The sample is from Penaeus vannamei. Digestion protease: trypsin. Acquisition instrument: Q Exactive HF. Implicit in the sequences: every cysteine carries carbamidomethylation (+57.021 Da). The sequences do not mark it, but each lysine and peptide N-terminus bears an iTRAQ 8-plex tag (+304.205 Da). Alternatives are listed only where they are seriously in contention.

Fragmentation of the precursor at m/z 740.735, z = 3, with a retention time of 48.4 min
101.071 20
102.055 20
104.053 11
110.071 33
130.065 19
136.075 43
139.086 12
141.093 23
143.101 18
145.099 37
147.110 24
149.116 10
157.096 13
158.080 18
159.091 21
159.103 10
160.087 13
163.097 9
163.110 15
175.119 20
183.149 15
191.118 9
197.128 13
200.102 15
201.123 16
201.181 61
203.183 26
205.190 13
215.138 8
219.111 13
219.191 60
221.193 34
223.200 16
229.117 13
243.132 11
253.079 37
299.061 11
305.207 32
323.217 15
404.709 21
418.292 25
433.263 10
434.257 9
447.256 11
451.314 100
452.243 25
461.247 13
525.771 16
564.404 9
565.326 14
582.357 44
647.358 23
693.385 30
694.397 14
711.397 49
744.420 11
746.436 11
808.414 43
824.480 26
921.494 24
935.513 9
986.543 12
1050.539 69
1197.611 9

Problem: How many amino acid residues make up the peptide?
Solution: It has 13 residues.

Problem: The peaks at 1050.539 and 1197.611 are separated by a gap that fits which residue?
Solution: The two peaks differ by 147.072; this matches phenylalanine (F), residue mass 147.068.

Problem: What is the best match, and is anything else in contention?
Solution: M[+15.9949]IQDIEFAQIEMK
Estimated probability: 99%

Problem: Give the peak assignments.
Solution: y1+ 451.314, y2+ 582.357, y3+ 711.397, y4+ 824.480, b1+ 452.243, b2+ 565.326, b3+ 693.385, b4+ 808.414, b5+ 921.494, b6+ 1050.539, b7+ 1197.611, y5-NH3+ 935.513, b6-CH4SO+ 986.543, Imm-Q 101.071, Imm-E 102.055, Imm-M 104.053

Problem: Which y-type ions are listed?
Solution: y1, y2, y3 and y4.